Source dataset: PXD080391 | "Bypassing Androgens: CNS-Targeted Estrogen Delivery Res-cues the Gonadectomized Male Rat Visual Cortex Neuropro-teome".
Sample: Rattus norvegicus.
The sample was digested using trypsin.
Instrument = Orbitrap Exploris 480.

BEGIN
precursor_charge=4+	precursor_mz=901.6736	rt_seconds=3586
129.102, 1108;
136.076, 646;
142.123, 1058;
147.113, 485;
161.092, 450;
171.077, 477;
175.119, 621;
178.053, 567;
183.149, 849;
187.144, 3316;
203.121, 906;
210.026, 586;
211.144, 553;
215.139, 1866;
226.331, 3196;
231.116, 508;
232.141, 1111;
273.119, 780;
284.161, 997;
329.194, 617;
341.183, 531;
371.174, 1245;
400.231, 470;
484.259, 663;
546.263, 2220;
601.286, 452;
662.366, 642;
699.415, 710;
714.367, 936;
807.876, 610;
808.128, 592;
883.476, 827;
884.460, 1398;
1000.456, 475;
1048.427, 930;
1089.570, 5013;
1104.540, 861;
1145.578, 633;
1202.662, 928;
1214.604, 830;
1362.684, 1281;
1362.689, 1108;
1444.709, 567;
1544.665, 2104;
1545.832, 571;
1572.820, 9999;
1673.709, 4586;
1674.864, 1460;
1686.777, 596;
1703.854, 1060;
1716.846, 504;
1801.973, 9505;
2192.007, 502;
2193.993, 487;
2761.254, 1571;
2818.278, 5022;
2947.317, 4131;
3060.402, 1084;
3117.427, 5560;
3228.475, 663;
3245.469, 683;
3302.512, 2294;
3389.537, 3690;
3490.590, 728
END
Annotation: y1 +R 175.12, y2 +G 232.14, y5 +QGE 546.26, y10 1048.43, y14 1544.67, y15 +E 1673.71, y24 2761.25, y25 +G 2818.28, y26 +E 2947.32, y27 +L 3060.40, y28 +G 3117.43, y29 +Q 3245.47, y30 +G 3302.51, y31 +S 3389.54, y32 +T 3490.59, b2 +LT 215.14, b31^2 1686.78, y29-NH3 3228.48, b3-H2O 284.16, b4-H2O 341.18, a2 187.14, internal PL-CO 183.15, internal PL 211.14, internal SGQ 273.12
Proposed peptide: LTSGQGLEGPWERPPPLDEPQRDGNSEDQGEGR (high)
Modifications: none | Molecular formula: C150H231N47O57 | Error: +0.9 ppm | Intensity explained: 46% | Bond coverage: 15 of 32 | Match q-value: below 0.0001 | From protein: Protein phosphatase 1 regulatory subunit 1B (Ppp1r1b, Q6J4I0) | Measured neutral mass: 3602.665 Da | Order not shown by the fragments: P10-D18, P20-D23, G24-D28, Q29-E31
Likely interfering peptide: VMPIC[Carbamidomethyl]LPSKDYVAPGR, charge 2, m/z 901.97; its peaks: b2 231.12, y3 329.19, y4 400.23, b5 601.29, y6 662.37, b6 714.37, y10 1089.57, y12 1362.68, y14 1572.82, y15 1703.85